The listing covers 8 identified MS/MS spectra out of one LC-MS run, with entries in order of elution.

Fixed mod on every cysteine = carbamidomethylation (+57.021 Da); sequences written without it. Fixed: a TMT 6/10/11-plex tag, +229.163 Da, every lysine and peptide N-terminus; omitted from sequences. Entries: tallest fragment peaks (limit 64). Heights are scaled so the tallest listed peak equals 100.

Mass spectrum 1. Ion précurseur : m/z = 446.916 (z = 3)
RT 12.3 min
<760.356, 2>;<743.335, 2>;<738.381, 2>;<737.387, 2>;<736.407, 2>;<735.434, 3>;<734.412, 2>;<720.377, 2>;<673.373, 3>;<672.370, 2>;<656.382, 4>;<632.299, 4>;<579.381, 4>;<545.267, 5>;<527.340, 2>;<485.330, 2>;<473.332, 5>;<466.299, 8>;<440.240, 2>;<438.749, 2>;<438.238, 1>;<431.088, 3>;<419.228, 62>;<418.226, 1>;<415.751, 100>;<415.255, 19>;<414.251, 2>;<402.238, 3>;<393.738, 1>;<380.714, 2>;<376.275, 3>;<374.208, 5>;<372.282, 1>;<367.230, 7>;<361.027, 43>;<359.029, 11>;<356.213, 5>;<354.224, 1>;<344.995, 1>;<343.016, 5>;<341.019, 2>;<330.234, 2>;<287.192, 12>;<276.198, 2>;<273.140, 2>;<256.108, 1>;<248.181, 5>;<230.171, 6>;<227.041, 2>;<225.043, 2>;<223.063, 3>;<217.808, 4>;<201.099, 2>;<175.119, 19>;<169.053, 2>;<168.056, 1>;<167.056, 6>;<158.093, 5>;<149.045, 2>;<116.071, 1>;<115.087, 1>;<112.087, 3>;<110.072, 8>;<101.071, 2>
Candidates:
#1 HVIQSPSADR (confidence 0.99)
PTMs: only the fixed ones
Peak assignments: 101.071 is immonium Q, 110.072 is immonium H, 112.087 is immonium R-NH3, 158.093 is y_1-NH3, 175.119 is y_1, 230.171 is tag ion, 273.140 is y_5^2+, 354.224 is b_4^2+, 367.230 is b_1, 466.299 is b_2, 545.267 is y_5, 579.381 is b_3, 632.299 is y_6, 743.335 is y_7-NH3, 760.356 is y_7

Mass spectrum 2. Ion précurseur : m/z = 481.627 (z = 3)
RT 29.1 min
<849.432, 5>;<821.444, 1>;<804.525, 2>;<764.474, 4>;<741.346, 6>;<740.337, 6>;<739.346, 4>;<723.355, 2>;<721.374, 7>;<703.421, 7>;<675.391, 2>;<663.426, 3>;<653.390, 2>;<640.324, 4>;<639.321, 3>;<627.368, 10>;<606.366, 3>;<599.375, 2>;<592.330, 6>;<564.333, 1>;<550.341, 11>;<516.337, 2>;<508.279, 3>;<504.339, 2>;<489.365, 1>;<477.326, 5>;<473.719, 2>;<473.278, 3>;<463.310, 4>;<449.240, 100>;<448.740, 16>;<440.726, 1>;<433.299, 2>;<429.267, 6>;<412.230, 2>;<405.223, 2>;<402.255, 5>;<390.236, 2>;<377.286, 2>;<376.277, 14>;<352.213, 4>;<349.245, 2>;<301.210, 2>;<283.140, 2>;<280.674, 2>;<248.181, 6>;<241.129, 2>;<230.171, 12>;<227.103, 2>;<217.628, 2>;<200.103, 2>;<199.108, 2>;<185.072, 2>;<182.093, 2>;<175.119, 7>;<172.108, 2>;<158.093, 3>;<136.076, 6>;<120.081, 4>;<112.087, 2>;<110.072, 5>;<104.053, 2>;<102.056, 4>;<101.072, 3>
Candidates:
#1 ATPQIPETK (confidence 0.90)
PTMs: only the fixed ones
Peak assignments: 101.072 is immonium Q, 102.056 is immonium E, 230.171 is tag ion, 301.210 is b_1, 352.213 is y_4^2+, 376.277 is y_1, 402.255 is b_2, 477.326 is y_2, 599.375 is a_4, 606.366 is y_3, 627.368 is b_4, 703.421 is y_4

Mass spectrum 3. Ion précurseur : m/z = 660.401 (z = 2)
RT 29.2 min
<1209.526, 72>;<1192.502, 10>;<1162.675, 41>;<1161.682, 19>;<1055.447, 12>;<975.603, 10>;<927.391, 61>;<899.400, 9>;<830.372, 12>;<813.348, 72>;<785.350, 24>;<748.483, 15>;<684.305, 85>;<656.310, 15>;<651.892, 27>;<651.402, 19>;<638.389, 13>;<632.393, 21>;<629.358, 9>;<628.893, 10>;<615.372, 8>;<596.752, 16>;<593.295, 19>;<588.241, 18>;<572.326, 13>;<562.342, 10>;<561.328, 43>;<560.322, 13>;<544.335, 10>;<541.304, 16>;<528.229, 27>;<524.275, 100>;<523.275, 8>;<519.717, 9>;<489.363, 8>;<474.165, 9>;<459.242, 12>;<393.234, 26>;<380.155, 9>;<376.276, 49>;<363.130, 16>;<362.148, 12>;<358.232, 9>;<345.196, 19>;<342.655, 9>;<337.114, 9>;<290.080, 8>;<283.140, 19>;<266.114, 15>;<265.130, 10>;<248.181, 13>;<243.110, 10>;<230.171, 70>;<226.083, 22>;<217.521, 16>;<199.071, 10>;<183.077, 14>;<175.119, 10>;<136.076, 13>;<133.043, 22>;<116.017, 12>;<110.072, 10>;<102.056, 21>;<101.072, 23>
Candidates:
#1 DNLGTTIK (confidence 0.90)
PTMs: only the fixed ones
Peak assignments: 230.171 is tag ion, 345.196 is b_1, 376.276 is y_1, 459.242 is b_2, 489.363 is y_2, 544.335 is a_3, 572.326 is b_3, 651.402 is parent-H2O^2+, 651.892 is parent-NH3^2+, 748.483 is y_5, 975.603 is y_7

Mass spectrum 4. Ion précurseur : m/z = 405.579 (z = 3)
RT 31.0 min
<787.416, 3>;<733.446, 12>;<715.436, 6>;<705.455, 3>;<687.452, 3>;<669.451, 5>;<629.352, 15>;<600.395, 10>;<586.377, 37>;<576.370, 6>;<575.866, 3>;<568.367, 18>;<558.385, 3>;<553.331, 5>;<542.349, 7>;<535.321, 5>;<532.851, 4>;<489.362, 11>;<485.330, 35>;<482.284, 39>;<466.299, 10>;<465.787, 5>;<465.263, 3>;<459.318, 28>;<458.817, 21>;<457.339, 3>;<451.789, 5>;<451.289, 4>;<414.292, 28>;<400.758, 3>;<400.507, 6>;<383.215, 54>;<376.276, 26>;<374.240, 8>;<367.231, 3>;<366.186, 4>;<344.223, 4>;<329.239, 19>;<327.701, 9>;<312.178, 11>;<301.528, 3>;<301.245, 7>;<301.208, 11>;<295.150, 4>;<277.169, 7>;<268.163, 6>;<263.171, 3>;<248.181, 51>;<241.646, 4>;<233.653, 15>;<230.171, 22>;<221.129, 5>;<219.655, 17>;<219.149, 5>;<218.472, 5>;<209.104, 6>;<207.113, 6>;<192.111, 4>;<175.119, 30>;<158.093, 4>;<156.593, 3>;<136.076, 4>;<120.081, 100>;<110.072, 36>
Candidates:
#1 ALATFVAHR (confidence 0.99)
PTMs: only the fixed ones
Peak assignments: 110.072 is immonium H, 120.081 is immonium F, 156.593 is y_2^2+, 158.093 is y_1-NH3, 175.119 is y_1, 192.111 is y_3^2+, 209.104 is internal-AH, 230.171 is tag ion, 241.646 is y_4^2+, 295.150 is y_2-NH3, 301.208 is b_1, 312.178 is y_2, 366.186 is y_3-NH3, 383.215 is y_3, 414.292 is b_2, 457.339 is a_3, 482.284 is y_4, 485.330 is b_3, 558.385 is a_4, 568.367 is b_4-H2O, 586.377 is b_4, 629.352 is y_5, 705.455 is a_5, 715.436 is b_5-H2O, 733.446 is b_5

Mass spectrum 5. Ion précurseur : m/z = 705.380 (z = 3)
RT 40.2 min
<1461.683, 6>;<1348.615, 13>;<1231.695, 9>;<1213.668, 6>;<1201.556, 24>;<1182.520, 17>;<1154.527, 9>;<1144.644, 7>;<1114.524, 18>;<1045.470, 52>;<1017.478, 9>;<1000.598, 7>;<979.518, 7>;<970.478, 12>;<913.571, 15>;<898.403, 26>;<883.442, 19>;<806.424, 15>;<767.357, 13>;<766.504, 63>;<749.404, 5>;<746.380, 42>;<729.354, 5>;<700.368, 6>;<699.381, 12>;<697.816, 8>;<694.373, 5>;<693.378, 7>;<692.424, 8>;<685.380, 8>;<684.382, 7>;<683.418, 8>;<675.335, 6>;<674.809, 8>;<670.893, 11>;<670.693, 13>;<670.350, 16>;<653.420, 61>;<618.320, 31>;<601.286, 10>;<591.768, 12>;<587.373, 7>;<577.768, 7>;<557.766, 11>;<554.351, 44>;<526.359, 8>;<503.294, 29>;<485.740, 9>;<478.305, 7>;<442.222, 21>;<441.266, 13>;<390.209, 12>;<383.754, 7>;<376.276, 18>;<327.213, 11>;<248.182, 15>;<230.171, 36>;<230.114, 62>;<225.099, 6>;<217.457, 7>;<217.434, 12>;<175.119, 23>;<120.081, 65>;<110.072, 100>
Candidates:
#1 PNIVLFSGSSHQDLSQR (confidence 0.99)
PTMs: only the fixed ones
Peak assignments: 110.072 is immonium H, 120.081 is immonium F, 175.119 is y_1, 225.099 is internal-SH, 230.171 is tag ion, 390.209 is y_3, 441.266 is b_2, 442.222 is y_7^2+, 485.740 is y_8^2+, 503.294 is y_4, 526.359 is a_3, 554.351 is b_3, 557.766 is y_10^2+, 601.286 is y_11^2+, 618.320 is y_5, 653.420 is b_4, 674.809 is y_12^2+, 699.381 is parent-H2O^3+, 729.354 is y_6-NH3, 746.380 is y_6, 766.504 is b_5, 806.424 is b_13^2+, 883.442 is y_7, 913.571 is b_6, 970.478 is y_8, 1000.598 is b_7, 1114.524 is y_10, 1201.556 is y_11, 1213.668 is b_10-H2O, 1231.695 is b_10, 1348.615 is y_12

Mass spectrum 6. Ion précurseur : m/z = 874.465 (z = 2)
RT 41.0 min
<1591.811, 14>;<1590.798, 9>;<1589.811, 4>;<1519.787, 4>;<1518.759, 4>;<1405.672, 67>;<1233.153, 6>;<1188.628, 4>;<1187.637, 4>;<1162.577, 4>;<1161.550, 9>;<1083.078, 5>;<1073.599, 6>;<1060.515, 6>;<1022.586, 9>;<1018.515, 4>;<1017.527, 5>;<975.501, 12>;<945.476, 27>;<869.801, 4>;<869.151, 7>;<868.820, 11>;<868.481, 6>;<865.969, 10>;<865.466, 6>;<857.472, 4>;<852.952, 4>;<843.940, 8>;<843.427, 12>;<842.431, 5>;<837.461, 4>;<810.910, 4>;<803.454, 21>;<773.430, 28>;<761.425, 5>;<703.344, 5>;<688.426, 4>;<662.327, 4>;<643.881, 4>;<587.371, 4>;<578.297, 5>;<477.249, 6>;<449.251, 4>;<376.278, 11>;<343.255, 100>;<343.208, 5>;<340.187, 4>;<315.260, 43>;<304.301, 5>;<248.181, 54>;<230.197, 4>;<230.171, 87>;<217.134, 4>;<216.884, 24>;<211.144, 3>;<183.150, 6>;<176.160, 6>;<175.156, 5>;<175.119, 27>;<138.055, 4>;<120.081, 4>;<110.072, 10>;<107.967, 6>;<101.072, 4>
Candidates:
#1 LPFTDGDTQQLQR (confidence 0.99)
PTMs: only the fixed ones
Peak assignments: 101.072 is immonium Q, 120.081 is immonium F, 175.119 is y_1, 230.171 is tag ion, 315.260 is a_1, 343.255 is b_1, 587.371 is b_3, 688.426 is b_4, 703.344 is y_12^2+, 773.430 is y_6, 803.454 is b_5, 865.466 is parent-H2O^2+, 865.969 is parent-H2O^2+ isotope, 945.476 is y_8, 975.501 is b_7, 1060.515 is y_9, 1161.550 is y_10, 1405.672 is y_12

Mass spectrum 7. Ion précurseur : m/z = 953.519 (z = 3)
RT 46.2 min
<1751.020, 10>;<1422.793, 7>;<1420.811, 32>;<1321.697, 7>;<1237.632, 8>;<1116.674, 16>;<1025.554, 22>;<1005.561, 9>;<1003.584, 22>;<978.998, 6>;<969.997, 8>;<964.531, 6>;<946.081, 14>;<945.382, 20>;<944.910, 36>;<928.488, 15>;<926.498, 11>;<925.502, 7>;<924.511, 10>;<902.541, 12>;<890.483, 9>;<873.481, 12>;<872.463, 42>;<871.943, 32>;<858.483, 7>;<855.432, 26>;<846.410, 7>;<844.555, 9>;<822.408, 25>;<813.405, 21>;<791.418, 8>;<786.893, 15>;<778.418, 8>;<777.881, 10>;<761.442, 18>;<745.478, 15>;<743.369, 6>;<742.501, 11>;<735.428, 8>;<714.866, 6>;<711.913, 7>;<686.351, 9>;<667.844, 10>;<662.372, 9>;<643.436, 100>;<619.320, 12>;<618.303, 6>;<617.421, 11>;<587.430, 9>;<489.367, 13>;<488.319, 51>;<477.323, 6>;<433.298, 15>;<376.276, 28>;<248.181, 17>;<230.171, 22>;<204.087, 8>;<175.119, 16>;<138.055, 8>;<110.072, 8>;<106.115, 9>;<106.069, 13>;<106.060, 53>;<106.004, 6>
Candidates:
#1 LQYTHPLCEGGSAVLTCVPLGK (confidence 0.99)
PTMs: only the fixed ones
Peak assignments: 110.072 is immonium H, 230.171 is tag ion, 376.276 is y_1, 433.298 is y_2, 643.436 is y_4, 686.351 is b_9^2+, 714.866 is b_10^2+, 735.428 is b_4, 742.501 is y_5, 743.369 is b_11^2+, 777.881 is b_12-H2O^2+, 786.893 is b_12^2+, 813.405 is b_13-H2O^2+, 822.408 is b_13^2+, 871.943 is b_14^2+, 902.541 is y_6, 928.488 is b_15^2+, 969.997 is b_16-H2O^2+, 978.998 is b_16^2+, 1003.584 is y_7, 1116.674 is y_8

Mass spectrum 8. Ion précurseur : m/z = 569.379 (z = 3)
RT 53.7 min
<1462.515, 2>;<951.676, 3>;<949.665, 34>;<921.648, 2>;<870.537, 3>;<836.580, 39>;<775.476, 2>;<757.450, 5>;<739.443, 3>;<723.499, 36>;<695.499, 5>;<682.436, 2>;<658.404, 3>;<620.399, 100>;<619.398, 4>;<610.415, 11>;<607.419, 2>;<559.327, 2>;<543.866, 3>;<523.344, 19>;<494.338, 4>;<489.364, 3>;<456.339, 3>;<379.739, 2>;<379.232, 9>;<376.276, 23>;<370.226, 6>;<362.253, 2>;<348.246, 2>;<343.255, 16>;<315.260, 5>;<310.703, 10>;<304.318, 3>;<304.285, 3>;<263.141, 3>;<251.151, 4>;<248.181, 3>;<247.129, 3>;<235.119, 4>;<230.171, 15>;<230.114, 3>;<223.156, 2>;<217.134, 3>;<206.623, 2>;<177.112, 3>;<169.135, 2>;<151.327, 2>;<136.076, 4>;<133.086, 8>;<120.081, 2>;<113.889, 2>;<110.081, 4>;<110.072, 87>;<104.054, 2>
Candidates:
#1 LPLGLLLHPFK (confidence 0.99)
PTMs: only the fixed ones
Peak assignments: 110.072 is immonium H, 120.081 is immonium F, 223.156 is internal-LH-CO, 230.171 is tag ion, 235.119 is internal-HP, 251.151 is internal-LH, 310.703 is y_3^2+, 315.260 is a_1, 343.255 is b_1, 376.276 is y_1, 379.232 is y_4^2+, 523.344 is y_2, 543.866 is b_8^2+, 607.419 is internal-PLGLLL, 610.415 is b_4, 620.399 is y_3, 682.436 is y_10^2+, 695.499 is a_5, 723.499 is b_5, 739.443 is y_4-H2O, 757.450 is y_4, 836.580 is b_6, 870.537 is y_5, 949.665 is b_7

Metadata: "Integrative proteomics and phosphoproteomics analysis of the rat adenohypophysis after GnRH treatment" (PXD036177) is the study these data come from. Sampled organism(s): Rattus norvegicus. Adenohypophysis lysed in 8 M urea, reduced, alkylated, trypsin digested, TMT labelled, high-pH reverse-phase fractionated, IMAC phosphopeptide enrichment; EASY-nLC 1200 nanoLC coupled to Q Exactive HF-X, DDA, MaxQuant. Protease for the digest: trypsin. MS2 fragmentation method: HCD.